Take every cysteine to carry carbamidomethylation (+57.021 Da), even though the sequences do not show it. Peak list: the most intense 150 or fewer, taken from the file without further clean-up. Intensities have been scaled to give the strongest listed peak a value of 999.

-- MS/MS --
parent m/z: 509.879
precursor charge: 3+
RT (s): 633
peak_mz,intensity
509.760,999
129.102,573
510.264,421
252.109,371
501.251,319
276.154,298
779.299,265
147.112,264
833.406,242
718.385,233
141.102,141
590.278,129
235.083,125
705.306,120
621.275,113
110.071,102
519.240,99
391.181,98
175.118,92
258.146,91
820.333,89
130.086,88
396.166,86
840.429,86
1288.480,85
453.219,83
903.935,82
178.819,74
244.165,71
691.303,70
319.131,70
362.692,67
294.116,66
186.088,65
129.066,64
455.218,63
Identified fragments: 147.112 y1, 276.154 y2, 391.181 y3, 519.240 y4, 590.278 y5, 705.306 y6, 820.333 y7, 252.109 b2, 621.275 b6, 129.102 y1-H2O, 130.086 y1-NH3, 258.146 y2-H2O, 235.083 b2-NH3, 186.088 internal-QG, 110.071 H immonium
Peptide call: NHPSQGSDDAQDEK [near certain, 99%]
Calculated mass: 1526.6233 Da
Explained intensity: 42%
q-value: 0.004
Observed mass: 1526.615 Da

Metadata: This sample is of Saccharomyces cerevisiae origin. Yeast tryptic digest (200 ng) spiked with six protein digests; reduced, iodoacetamide-alkylated, trypsin digested; 110 min C18 nanoLC gradient on Easy-nLC 1000; Q Exactive DDA top-10 HCD, profile mode. Protein cleavage by trypsin. The mass spectrometer used was Q Exactive, with HCD as the fragmentation method.